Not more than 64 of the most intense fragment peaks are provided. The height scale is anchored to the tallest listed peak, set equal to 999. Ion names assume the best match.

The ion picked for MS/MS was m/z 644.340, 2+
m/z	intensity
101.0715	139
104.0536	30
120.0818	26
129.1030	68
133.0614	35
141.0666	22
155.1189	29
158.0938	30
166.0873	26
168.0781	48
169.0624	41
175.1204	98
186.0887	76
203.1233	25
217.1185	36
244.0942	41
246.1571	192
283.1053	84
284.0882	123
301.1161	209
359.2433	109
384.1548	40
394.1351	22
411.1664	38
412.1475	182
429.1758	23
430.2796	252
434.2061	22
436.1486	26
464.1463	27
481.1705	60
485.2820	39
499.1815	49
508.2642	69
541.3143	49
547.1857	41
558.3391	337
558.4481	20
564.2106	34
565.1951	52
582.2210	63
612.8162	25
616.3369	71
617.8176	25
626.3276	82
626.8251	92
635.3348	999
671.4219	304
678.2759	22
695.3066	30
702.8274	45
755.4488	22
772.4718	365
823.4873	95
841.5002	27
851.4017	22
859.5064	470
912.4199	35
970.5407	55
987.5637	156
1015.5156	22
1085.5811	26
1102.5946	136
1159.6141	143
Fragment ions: 175.12 y1, 246.16 y2, 359.24 y3, 430.28 y4, 558.34 y5, 671.42 y6, 772.47 y7, 859.51 y8, 987.56 y9, 1102.59 y10, 1159.61 y11, 186.09 b2, 301.12 b3, 429.18 b4, 541.31 y5-NH3, 755.45 y7-NH3, 841.50 y8-H2O, 970.54 y9-NH3, 485.28 y9-H2O²⁺, 168.08 b2-H2O, 169.06 b2-NH3, 283.11 b3-H2O, 284.09 b3-NH3, 411.17 b4-H2O, 412.15 b4-NH3, 499.18 b5-NH3, 912.42 b9-NH3, 101.07 a1, 158.09 a2, 635.33 p-H2O²⁺, 244.09 int. DQ
Peptide: QGDQSTLQAIAR (99%)
Modified residues: none; Elemental formula: C52H90N18O20; Bonds covered: 11 of 11; Protein match: Putative ABC transport system substrate-binding protein (SAMN02745219_02680, A0A1M6JRJ3); Observed mass: 1286.665 Da; Peptide ends: one end was not made by the enzyme; Order not shown by the fragments: none

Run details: Sample: Desulfofundulus sp. TPOSR. The sample: strain: TPOSR (DSM 110707); genome: GCF_011393055.1; material: cells; time: mid-exponential phase. Enzymatic digestion was performed using trypsin. Spectra were acquired by HCD fragmentation; the instrument was Orbitrap Exploris 480.